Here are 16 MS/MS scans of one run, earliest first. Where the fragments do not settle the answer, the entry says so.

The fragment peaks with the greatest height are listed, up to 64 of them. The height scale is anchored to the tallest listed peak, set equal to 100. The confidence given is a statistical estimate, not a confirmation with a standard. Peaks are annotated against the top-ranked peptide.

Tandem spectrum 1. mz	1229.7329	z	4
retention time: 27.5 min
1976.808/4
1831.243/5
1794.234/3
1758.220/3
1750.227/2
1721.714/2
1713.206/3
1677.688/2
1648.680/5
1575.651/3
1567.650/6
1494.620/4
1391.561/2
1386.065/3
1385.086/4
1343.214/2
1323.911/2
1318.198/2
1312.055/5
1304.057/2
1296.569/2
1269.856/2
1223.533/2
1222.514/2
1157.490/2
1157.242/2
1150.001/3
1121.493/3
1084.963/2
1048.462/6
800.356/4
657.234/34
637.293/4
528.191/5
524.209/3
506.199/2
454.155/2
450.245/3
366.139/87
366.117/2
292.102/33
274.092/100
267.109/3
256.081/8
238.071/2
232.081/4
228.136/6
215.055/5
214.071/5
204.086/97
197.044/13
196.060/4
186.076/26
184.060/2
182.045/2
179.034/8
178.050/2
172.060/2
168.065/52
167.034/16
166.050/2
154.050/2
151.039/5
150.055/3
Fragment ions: 450.25 (y3+) | 267.11 (b2+) | 524.21 (b5+) | 637.29 (b6+) | 800.36 (b7+) | 506.20 (b5-H2O+) | 168.07 (HexNAc-2H2O oxonium) | 186.08 (HexNAc-H2O oxonium) | 204.09 (HexNAc oxonium) | 274.09 (NeuAc-H2O oxonium) | 292.10 (NeuAc oxonium) | 366.14 (HexHexNAc oxonium) | 528.19 (Hex2HexNAc oxonium) | 657.23 (HexHexNAcNeuAc oxonium) | 1048.46 (Y1++) | 1150.00 (Y2++) | 1312.06 (Y4++)
Leading candidate: EHEGAIYPDNTTDFQR carrying about 3023 Da of N-glycan of unsettled composition
Estimated confidence: 0.90
Other possibilities: none
Observed mass: 4914.902 Da

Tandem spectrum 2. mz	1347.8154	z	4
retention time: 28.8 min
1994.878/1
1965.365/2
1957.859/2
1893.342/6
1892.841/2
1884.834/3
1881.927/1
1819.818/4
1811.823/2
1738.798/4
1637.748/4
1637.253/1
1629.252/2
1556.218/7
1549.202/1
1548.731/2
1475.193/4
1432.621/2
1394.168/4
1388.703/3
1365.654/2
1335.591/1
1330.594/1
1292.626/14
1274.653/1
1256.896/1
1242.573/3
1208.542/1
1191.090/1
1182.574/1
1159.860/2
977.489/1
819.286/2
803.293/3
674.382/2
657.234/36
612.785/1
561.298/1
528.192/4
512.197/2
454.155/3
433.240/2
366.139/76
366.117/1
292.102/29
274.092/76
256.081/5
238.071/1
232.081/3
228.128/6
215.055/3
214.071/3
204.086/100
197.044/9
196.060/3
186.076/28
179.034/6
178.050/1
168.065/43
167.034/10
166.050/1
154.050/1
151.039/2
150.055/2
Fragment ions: 433.24 (y4+) | 561.30 (y5+) | 674.38 (y6+) | 977.49 (y9+) | 1274.65 (y12+) | 1388.70 (y14+) | 1881.93 (y18+) | 168.07 (HexNAc-2H2O oxonium) | 186.08 (HexNAc-H2O oxonium) | 204.09 (HexNAc oxonium) | 274.09 (NeuAc-H2O oxonium) | 292.10 (NeuAc oxonium) | 366.14 (HexHexNAc oxonium) | 512.20 (HexHexNAcFuc oxonium) | 528.19 (Hex2HexNAc oxonium) | 657.23 (HexHexNAcNeuAc oxonium) | 1191.09 (Y0++) | 1292.63 (Y1++) | 1365.65 (Y1+Fuc++) | 1394.17 (Y2++) | 1475.19 (Y3++) | 1556.22 (Y4++) | 1637.25 (Y5++) | 1637.75 (Y5++ iso1)
Leading candidate: NN[Glycan:HexNAc5Hex6Fuc1NeuAc3]ATVHEQVGGPSLTSDLQAQSK
Estimated confidence: 0.90
Other possibilities: none
Calculated mass: 5387.2198 Da
Error: +2.3 ppm
Observed mass: 5387.232 Da

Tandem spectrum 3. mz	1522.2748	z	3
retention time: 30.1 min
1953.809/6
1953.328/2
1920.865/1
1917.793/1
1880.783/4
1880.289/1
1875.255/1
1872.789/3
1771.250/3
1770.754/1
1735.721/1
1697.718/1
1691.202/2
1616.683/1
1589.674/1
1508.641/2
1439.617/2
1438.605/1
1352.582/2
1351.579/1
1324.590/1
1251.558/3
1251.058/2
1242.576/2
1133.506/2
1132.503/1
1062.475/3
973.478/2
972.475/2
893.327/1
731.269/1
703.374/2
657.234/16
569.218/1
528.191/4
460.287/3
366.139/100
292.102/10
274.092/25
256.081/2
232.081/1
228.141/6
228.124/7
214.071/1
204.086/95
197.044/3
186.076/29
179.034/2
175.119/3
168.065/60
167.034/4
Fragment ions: none made
Leading candidate: no reliable match
Observed mass: 4563.803 Da

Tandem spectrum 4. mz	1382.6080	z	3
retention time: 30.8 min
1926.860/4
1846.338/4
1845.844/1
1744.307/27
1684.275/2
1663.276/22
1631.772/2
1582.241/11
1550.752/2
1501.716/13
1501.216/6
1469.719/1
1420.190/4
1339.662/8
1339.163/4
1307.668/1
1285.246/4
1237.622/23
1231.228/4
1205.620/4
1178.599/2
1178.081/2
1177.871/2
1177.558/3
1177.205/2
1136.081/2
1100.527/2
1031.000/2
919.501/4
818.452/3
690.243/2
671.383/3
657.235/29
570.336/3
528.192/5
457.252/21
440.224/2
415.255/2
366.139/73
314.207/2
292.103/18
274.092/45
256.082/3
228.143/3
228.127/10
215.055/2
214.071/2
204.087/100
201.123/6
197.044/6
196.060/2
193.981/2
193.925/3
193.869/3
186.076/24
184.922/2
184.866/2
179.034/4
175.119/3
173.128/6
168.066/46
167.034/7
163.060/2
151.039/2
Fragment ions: 175.12 (y1+) | 457.25 (y4+) | 570.34 (y5+) | 671.38 (y6+) | 818.45 (y7+) | 919.50 (y8+) | 201.12 (b2+) | 314.21 (b3+) | 415.26 (b4+) | 440.22 (y4-NH3+) | 173.13 (a2+) | 168.07 (HexNAc-2H2O oxonium) | 186.08 (HexNAc-H2O oxonium) | 204.09 (HexNAc oxonium) | 274.09 (NeuAc-H2O oxonium) | 292.10 (NeuAc oxonium) | 366.14 (HexHexNAc oxonium) | 528.19 (Hex2HexNAc oxonium) | 657.24 (HexHexNAcNeuAc oxonium) | 1136.08 (Y0++) | 1237.62 (Y1++) | 1339.16 (Y2++) | 1420.19 (Y3++) | 1501.22 (Y4++) | 1582.24 (Y5++) | 1339.66 (Y2++ iso1) | 1501.72 (Y4++ iso1)
Leading candidate: TVLTPATNHM[Oxidation]GN[Glycan:HexNAc3Hex6NeuAc1]VTFTIPANR picked at isotope +2
Estimated confidence: 0.90
Other possibilities: none
Calculated mass: 4142.7982 Da
Observed mass: 4144.802 Da (M+2 peak)

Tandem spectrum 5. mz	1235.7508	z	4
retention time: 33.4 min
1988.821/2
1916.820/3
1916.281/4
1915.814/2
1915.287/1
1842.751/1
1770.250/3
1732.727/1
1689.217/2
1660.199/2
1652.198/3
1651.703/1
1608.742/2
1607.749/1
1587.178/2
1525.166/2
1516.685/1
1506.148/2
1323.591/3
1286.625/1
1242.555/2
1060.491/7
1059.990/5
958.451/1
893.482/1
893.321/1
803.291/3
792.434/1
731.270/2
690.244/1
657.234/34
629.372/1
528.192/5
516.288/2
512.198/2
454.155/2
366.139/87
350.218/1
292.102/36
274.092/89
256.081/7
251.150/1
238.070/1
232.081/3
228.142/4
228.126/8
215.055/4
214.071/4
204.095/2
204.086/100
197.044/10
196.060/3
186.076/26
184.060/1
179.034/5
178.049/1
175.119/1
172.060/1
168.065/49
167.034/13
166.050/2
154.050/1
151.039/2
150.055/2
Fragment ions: 175.12 (y1+) | 516.29 (y4+) | 629.37 (y5+) | 792.43 (y6+) | 893.48 (y7+) | 168.07 (HexNAc-2H2O oxonium) | 186.08 (HexNAc-H2O oxonium) | 204.09 (HexNAc oxonium) | 274.09 (NeuAc-H2O oxonium) | 292.10 (NeuAc oxonium) | 366.14 (HexHexNAc oxonium) | 512.20 (HexHexNAcFuc oxonium) | 528.19 (Hex2HexNAc oxonium) | 657.23 (HexHexNAcNeuAc oxonium) | 958.45 (Y0++) | 1059.99 (Y1++) | 1242.56 (Y3++) | 1323.59 (Y4++) | 1060.49 (Y1++ iso1)
Leading candidate: QDQC[Carbamidomethyl]IYNTTYLNVQR plus an N-glycan near 3024 Da; its composition is open
Estimated confidence: 0.90
Other possibilities: none
Observed mass: 4938.974 Da

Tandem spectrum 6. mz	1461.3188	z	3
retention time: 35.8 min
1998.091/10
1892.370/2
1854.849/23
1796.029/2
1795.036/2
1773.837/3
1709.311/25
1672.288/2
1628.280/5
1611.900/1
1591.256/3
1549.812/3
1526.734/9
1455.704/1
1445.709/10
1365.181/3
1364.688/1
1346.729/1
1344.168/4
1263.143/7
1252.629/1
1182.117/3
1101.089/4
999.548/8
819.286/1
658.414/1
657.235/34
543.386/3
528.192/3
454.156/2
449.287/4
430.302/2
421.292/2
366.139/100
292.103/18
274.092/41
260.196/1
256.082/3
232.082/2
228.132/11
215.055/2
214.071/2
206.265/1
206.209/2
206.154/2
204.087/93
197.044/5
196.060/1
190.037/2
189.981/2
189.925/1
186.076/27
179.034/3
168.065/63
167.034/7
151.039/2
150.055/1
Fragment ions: 260.20 (y2+) | 430.30 (y4+) | 543.39 (y5+) | 658.41 (y6+) | 1346.73 (y12+) | 449.29 (b4+) | 1252.63 (b11+) | 421.29 (a4+) | 168.07 (HexNAc-2H2O oxonium) | 186.08 (HexNAc-H2O oxonium) | 204.09 (HexNAc oxonium) | 274.09 (NeuAc-H2O oxonium) | 292.10 (NeuAc oxonium) | 366.14 (HexHexNAc oxonium) | 528.19 (Hex2HexNAc oxonium) | 657.24 (HexHexNAcNeuAc oxonium) | 999.55 (Y1++) | 1101.09 (Y2++) | 1182.12 (Y3++) | 1263.14 (Y4++) | 1344.17 (Y5++) | 1998.09 (Y1+) | 228.13 (QV internal)
Leading candidate: VVLHPNYSQVDIGLIK with an N-glycan of about 2587 Da, composition not settled
Estimated confidence: 0.90
Other possibilities: none
Observed mass: 4380.935 Da

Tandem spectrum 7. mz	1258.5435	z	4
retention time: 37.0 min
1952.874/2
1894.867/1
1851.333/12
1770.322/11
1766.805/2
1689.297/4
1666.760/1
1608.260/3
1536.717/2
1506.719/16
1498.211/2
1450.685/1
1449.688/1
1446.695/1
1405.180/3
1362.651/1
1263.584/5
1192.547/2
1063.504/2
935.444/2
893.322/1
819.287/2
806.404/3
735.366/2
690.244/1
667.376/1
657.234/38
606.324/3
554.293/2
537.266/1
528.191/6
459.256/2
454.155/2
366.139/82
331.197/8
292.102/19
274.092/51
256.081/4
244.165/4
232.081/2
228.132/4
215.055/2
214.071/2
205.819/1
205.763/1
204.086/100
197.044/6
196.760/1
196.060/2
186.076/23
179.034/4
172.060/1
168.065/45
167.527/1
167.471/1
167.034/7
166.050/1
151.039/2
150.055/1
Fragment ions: 244.17 (y2+) | 331.20 (y3+) | 459.26 (y4+) | 606.32 (y5+) | 735.37 (y6+) | 806.40 (y7+) | 935.44 (y8+) | 1063.50 (y9+) | 1192.55 (y10+) | 1263.58 (y11+) | 1362.65 (y12+) | 1449.69 (y13+) | 1536.72 (y14+) | 1766.81 (y16+) | 1894.87 (y17+) | 554.29 (b5+) | 667.38 (b6+) | 537.27 (b5-NH3+) | 168.07 (HexNAc-2H2O oxonium) | 186.08 (HexNAc-H2O oxonium) | 204.09 (HexNAc oxonium) | 274.09 (NeuAc-H2O oxonium) | 292.10 (NeuAc oxonium) | 366.14 (HexHexNAc oxonium) | 528.19 (Hex2HexNAc oxonium) | 657.23 (HexHexNAcNeuAc oxonium) | 1405.18 (Y0++) | 1506.72 (Y1++) | 1608.26 (Y2++) | 1689.30 (Y3++) | 1770.32 (Y4++) | 1851.33 (Y5++) | 228.13 (NI internal) | 1450.69 (y13+ iso1)
Leading candidate: LPTQNITFQTESSVAEQEAEFQSPK with an N-glycan of about 2222 Da, composition not settled
Estimated confidence: 0.90
Other possibilities: none
Observed mass: 5030.145 Da

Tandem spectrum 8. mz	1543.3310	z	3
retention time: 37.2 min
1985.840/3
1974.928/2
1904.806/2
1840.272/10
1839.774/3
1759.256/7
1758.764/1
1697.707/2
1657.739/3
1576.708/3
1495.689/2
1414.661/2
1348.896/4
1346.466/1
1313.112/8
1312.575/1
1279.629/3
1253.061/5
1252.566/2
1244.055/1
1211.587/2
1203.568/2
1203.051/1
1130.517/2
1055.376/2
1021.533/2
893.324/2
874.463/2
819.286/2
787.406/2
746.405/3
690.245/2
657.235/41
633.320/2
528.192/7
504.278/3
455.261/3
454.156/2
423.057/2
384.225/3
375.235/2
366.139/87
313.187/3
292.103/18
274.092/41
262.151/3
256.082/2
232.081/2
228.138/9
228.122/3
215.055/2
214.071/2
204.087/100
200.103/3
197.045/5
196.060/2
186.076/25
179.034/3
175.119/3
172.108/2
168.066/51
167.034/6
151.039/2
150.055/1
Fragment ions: none made
Leading candidate: no confident match
Observed mass: 4626.971 Da

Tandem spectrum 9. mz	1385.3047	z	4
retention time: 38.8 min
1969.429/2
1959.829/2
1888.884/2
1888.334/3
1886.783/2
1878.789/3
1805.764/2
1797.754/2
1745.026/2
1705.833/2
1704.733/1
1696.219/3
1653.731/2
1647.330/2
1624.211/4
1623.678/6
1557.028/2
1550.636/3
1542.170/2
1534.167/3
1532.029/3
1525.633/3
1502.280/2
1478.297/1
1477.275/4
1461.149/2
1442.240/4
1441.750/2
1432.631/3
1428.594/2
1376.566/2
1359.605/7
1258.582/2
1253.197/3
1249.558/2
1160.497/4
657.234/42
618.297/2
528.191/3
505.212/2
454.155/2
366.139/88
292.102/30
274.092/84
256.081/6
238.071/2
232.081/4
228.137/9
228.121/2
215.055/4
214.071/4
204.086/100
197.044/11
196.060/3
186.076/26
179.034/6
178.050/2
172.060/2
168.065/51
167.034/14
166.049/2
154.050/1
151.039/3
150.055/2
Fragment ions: none made
Leading candidate: no reliable match
Observed mass: 5537.190 Da

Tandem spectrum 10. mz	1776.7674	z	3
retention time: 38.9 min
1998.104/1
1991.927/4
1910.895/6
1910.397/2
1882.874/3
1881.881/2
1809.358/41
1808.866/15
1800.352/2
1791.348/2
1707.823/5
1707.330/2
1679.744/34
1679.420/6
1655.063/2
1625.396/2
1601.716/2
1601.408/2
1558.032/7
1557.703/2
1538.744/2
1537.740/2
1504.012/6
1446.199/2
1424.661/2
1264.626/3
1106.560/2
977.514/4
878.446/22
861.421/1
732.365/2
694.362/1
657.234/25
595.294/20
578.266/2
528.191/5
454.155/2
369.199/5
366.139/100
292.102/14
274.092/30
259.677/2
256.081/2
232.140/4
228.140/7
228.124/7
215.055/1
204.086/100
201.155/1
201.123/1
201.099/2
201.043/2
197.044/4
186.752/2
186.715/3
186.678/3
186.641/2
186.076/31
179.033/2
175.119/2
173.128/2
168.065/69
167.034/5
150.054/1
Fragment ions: 175.12 (y1+) | 232.14 (y2+) | 369.20 (y3+) | 595.29 (y5+) | 694.36 (y6+) | 878.45 (y8+) | 977.51 (y9+) | 1106.56 (y10+) | 1264.63 (y12+) | 1424.66 (y13+) | 1537.74 (y14+) | 1881.88 (y17+) | 201.12 (b2+) | 732.37 (b7+) | 578.27 (y5-NH3+) | 861.42 (y8-NH3+) | 173.13 (a2+) | 168.07 (HexNAc-2H2O oxonium) | 186.08 (HexNAc-H2O oxonium) | 204.09 (HexNAc oxonium) | 366.14 (HexHexNAc oxonium) | 528.19 (Hex2HexNAc oxonium) | 1808.87 (Y1++) | 1910.40 (Y2++) | 1538.74 (y14+ iso1) | 1809.36 (Y1++ iso1) | 1882.87 (y17+ iso1) | 1910.90 (Y2++ iso1)
Leading candidate: SLGNVNFTVSAEALESQELC[Carbamidomethyl]GTEVPSVPEHGR plus an N-glycan near 1915 Da; its composition is open
Estimated confidence: 0.90
Other possibilities: none
Observed mass: 5327.280 Da

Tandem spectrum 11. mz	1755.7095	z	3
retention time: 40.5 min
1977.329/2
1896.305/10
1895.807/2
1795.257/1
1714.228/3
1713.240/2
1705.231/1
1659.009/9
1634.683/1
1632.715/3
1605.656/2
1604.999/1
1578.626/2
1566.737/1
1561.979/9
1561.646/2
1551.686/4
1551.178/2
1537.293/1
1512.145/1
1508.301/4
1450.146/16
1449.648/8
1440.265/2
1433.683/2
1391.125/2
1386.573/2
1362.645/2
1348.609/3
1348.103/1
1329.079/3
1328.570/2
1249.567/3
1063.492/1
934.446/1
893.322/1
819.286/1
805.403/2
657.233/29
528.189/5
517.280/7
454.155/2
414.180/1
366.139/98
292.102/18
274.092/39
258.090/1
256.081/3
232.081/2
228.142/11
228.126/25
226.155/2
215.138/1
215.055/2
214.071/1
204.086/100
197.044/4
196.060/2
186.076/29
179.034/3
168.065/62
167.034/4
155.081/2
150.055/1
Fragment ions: 517.28 (y4+) | 805.40 (y6+) | 934.45 (y7+) | 1063.49 (y8+) | 1249.57 (y9+) | 1362.65 (y10+) | 1433.68 (y11+) | 1632.72 (b14+) | 215.14 (a2+) | 168.07 (HexNAc-2H2O oxonium) | 186.08 (HexNAc-H2O oxonium) | 204.09 (HexNAc oxonium) | 274.09 (NeuAc-H2O oxonium) | 292.10 (NeuAc oxonium) | 366.14 (HexHexNAc oxonium) | 528.19 (Hex2HexNAc oxonium) | 657.23 (HexHexNAcNeuAc oxonium) | 1348.10 (Y0++) | 1449.65 (Y1++) | 1551.18 (Y2++) | 1713.24 (Y4++) | 155.08 (PG internal) | 226.16 (KP internal) | 258.09 (PC[Carbamidomethyl] internal) | 414.18 (PGVC[Carbamidomethyl] internal) | 1348.61 (Y0++ iso1) | 1450.15 (Y1++ iso1) | 1551.69 (Y2++ iso1)
Leading candidate: ELPGVC[Carbamidomethyl]N[Glycan:HexNAc5Hex6NeuAc2]ETMMALWEEC[Carbamidomethyl]KPC[Carbamidomethyl]LK
Estimated confidence: 0.90
Other possibilities: none
Calculated mass: 5264.1031 Da
Error: +0.7 ppm
Observed mass: 5264.107 Da

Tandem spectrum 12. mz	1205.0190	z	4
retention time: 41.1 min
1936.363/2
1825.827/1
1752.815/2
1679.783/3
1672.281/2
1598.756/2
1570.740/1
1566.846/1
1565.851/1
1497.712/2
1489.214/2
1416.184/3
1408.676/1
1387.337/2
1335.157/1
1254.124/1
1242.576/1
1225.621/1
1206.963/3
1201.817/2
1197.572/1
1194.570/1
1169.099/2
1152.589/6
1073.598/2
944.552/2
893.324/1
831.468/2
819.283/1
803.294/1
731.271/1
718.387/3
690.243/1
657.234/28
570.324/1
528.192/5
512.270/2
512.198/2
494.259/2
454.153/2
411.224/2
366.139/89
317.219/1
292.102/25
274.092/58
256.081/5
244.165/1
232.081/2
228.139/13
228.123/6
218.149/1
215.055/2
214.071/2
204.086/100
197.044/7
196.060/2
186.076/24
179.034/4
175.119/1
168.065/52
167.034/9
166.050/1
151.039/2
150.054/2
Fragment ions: 218.15 (y2+) | 317.22 (y3+) | 718.39 (y6+) | 831.47 (y7+) | 944.55 (y8+) | 1073.60 (y9+) | 168.07 (HexNAc-2H2O oxonium) | 186.08 (HexNAc-H2O oxonium) | 204.09 (HexNAc oxonium) | 274.09 (NeuAc-H2O oxonium) | 292.10 (NeuAc oxonium) | 366.14 (HexHexNAc oxonium) | 512.20 (HexHexNAcFuc oxonium) | 528.19 (Hex2HexNAc oxonium) | 657.23 (HexHexNAcNeuAc oxonium) | 1152.59 (Y1++) | 1225.62 (Y1+Fuc++) | 1254.12 (Y2++) | 1335.16 (Y3++) | 1416.18 (Y4++)
Leading candidate: VLSN[Glycan:HexNAc5Hex6Fuc1NeuAc2]NSDANLELINTWVAK
Estimated confidence: 0.90
Other possibilities: none
Calculated mass: 4816.0477 Da
Error: -0.2 ppm
Observed mass: 4816.047 Da

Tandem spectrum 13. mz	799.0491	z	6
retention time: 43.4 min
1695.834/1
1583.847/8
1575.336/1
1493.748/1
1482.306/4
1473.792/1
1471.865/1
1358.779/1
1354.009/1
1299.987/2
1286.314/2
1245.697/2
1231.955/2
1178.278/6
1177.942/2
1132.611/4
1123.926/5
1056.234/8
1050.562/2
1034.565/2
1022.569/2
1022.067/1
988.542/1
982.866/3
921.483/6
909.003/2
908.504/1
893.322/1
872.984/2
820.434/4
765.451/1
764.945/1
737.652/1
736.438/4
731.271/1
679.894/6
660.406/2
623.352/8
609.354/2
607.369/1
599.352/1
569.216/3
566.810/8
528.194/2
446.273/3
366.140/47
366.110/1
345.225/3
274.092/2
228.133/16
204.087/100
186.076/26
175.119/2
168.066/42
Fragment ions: 175.12 (y1+) | 345.23 (y3+) | 446.27 (y4+) | 660.41 (y6+) | 820.43 (y7+) | 921.48 (y8+) | 1034.57 (y9+) | 607.37 (b5+) | 1132.61 (b10+) | 566.81 (b10++) | 1245.70 (b11+) | 623.35 (b11++) | 1358.78 (b12+) | 679.89 (b12++) | 1471.87 (b13+) | 736.44 (b13++) | 764.95 (b14++) | 872.98 (b16++) | 908.50 (b17++) | 1022.07 (b19++) | 168.07 (HexNAc-2H2O oxonium) | 186.08 (HexNAc-H2O oxonium) | 204.09 (HexNAc oxonium) | 366.14 (HexHexNAc oxonium) | 528.19 (Hex2HexNAc oxonium) | 988.54 (Y0+++) | 1056.23 (Y1+++) | 1123.93 (Y2+++) | 1177.94 (Y3+++) | 1231.96 (Y4+++) | 1482.31 (Y0++) | 1583.85 (Y1++) | 228.13 (NL internal) | 765.45 (b14++ iso1) | 909.00 (b17++ iso1) | 1022.57 (b19++ iso1) | 1178.28 (Y3+++ iso1)
Leading candidate: LSLHRPALEDLLLGSEAN[Glycan:HexNAc5Hex5]LTC[Carbamidomethyl]TLTGLR
Estimated confidence: 0.90
Other possibilities: none
Calculated mass: 4788.2520 Da
Error: -0.2 ppm
Observed mass: 4788.251 Da

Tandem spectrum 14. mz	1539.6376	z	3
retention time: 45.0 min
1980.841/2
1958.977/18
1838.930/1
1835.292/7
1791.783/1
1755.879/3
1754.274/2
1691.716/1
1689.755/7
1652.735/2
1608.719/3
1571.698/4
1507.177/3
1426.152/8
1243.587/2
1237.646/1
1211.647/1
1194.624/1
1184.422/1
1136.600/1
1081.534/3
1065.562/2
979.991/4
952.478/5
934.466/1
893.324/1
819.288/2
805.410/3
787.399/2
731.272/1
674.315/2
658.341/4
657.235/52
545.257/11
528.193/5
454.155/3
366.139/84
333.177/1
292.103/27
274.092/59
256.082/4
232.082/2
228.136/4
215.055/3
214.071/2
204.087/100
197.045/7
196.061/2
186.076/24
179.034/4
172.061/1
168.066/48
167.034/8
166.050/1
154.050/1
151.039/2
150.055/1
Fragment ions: 333.18 (y3+) | 545.26 (y5+) | 658.34 (y6+) | 805.41 (y7+) | 952.48 (y8+) | 1065.56 (y9+) | 1136.60 (y10+) | 1237.65 (y11+) | 1211.65 (b11+) | 674.32 (b7-NH3+) | 787.40 (b8-NH3+) | 934.47 (b9-NH3+) | 1081.53 (b10-NH3+) | 1194.62 (b11-NH3+) | 168.07 (HexNAc-2H2O oxonium) | 186.08 (HexNAc-H2O oxonium) | 204.09 (HexNAc oxonium) | 274.09 (NeuAc-H2O oxonium) | 292.10 (NeuAc oxonium) | 366.14 (HexHexNAc oxonium) | 528.19 (Hex2HexNAc oxonium) | 657.24 (HexHexNAcNeuAc oxonium) | 979.99 (Y1++) | 1243.59 (Y4++) | 1958.98 (Y1+)
Leading candidate: YLGN[Glycan:HexNAc5Hex6NeuAc3]ATAIFFLPDEGK
Estimated confidence: 0.90
Other possibilities: none
Calculated mass: 4615.8880 Da
Error: +0.6 ppm
Observed mass: 4615.891 Da

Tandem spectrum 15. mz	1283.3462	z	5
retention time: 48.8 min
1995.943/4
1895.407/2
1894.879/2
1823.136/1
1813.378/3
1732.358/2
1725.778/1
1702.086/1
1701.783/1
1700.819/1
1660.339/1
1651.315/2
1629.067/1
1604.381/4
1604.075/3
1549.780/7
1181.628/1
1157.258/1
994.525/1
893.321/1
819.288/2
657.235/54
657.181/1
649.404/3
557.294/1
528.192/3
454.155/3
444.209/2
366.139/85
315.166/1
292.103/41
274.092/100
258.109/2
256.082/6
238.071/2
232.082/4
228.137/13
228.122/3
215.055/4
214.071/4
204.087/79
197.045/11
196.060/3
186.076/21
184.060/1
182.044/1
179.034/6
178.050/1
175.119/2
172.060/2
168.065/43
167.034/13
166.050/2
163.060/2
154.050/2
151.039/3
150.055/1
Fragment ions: 175.12 (y1+) | 649.40 (y5+) | 994.53 (y8+) | 315.17 (b3+) | 444.21 (b4+) | 557.29 (b5+) | 168.07 (HexNAc-2H2O oxonium) | 186.08 (HexNAc-H2O oxonium) | 204.09 (HexNAc oxonium) | 274.09 (NeuAc-H2O oxonium) | 292.10 (NeuAc oxonium) | 366.14 (HexHexNAc oxonium) | 528.19 (Hex2HexNAc oxonium) | 657.24 (HexHexNAcNeuAc oxonium) | 1549.78 (Y1++) | 1651.32 (Y2++) | 1813.38 (Y4++) | 258.11 (QE internal)
Leading candidate: SVQEIQATFFYFTPN[Glycan:HexNAc6Hex7NeuAc4]KTEDTIFLR
Estimated confidence: 0.90
Other possibilities: none
Calculated mass: 6411.6767 Da
Error: +2.8 ppm
Observed mass: 6411.695 Da

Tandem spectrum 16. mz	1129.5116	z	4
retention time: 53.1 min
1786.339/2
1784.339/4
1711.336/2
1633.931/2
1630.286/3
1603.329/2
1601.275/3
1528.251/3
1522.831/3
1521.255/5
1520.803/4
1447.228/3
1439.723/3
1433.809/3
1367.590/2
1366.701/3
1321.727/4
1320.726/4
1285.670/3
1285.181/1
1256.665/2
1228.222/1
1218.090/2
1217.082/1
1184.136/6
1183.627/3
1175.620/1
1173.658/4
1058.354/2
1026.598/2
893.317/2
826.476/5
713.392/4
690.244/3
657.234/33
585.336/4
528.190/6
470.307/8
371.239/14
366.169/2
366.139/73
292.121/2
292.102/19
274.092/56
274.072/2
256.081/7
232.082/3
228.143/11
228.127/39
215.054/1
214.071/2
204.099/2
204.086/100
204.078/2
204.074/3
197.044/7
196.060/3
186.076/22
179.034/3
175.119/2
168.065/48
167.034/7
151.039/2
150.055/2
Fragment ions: 175.12 (y1+) | 371.24 (y3+) | 470.31 (y4+) | 585.34 (y5+) | 713.39 (y6+) | 826.48 (y7+) | 1026.60 (y9+) | 1173.66 (y10+) | 1320.73 (y11+) | 1433.81 (y12+) | 1633.93 (y14+) | 168.07 (HexNAc-2H2O oxonium) | 186.08 (HexNAc-H2O oxonium) | 204.09 (HexNAc oxonium) | 274.09 (NeuAc-H2O oxonium) | 292.10 (NeuAc oxonium) | 366.14 (HexHexNAc oxonium) | 528.19 (Hex2HexNAc oxonium) | 657.23 (HexHexNAcNeuAc oxonium) | 1183.63 (Y1++) | 1256.67 (Y1+Fuc++) | 1285.18 (Y2++) | 1447.23 (Y4++) | 1528.25 (Y5++) | 1184.14 (Y1++ iso1) | 1321.73 (y11+ iso1)
Leading candidate: VSN[Glycan:HexNAc4Hex5Fuc1NeuAc2]QTLSLFFTVLQDVPVR picked at isotope +1
Estimated confidence: 0.90
Other possibilities: none
Calculated mass: 4513.0039 Da
Observed mass: 4514.017 Da (M+1 peak)

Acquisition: The sample: material: serum. Protease used: trypsin. How were the ions fragmented? By HCD.